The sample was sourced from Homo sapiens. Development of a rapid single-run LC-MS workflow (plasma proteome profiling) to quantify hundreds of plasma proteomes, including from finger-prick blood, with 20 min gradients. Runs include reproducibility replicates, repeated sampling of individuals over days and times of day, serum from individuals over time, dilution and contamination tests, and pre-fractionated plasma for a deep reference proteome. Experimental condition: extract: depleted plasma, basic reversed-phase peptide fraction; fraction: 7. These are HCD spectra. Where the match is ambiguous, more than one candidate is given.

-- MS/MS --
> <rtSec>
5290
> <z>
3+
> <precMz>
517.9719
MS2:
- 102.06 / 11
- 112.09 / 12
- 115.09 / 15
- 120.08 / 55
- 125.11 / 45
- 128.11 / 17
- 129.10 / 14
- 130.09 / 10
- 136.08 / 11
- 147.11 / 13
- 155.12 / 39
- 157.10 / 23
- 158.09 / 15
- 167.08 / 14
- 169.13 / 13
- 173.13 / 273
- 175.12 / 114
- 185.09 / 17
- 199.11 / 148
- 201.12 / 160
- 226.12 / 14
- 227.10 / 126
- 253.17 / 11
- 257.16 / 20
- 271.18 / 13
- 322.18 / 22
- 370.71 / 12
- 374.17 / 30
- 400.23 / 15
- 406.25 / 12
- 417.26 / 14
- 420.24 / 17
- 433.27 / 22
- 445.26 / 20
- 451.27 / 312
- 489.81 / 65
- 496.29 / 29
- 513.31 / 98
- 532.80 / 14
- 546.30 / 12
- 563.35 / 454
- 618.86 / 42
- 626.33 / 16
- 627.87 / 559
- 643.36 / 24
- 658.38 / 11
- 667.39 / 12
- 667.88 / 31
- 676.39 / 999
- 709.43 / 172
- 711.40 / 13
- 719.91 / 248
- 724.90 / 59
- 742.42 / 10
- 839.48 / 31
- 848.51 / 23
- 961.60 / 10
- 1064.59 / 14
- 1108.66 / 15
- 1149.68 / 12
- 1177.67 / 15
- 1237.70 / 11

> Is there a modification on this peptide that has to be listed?
No modifications to list.

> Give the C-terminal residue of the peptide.
R (arginine).

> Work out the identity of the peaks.
175.12: y(1) +R | 513.31: y(4) +PQL | 257.16: y(4)++ | 709.43: y(6) +PV | 433.27: y(7)++ +R | 489.81: y(8)++ +L | 563.35: y(9)++ +F | 627.87: y(10)++ +E | 676.39: y(11)++ +P | 451.27: y(11)+++ | 719.91: y(12)++ +S | 201.12: b(2) +LS | 158.09: y(1)-NH3 | 271.18: y(2)-NH3 | 496.29: y(4)-NH3 | 848.51: y(7)-NH3 | 961.60: y(8)-NH3 | 1108.66: y(9)-NH3 | 1237.70: y(10)-NH3 | 618.86: y(10)-H2O++ | 667.39: y(11)-H2O++ | 667.88: y(11)-NH3++ | 711.40: y(12)-NH3++ | 173.13: a(2) | 157.10: SP-CO internal | 167.08: SP-H2O internal | 185.09: SP internal | 199.11: PE-CO internal | 226.12: PQ internal | 227.10: PE internal | 374.17: PEF internal | 417.26: FLR internal | 546.30: EFLR internal | 643.36: PEFLR internal | 102.06: immonium E | 112.09: immonium R-NH3 | 120.08: immonium F

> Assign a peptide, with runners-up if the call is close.
LSPEFLRPVPQLR 0.99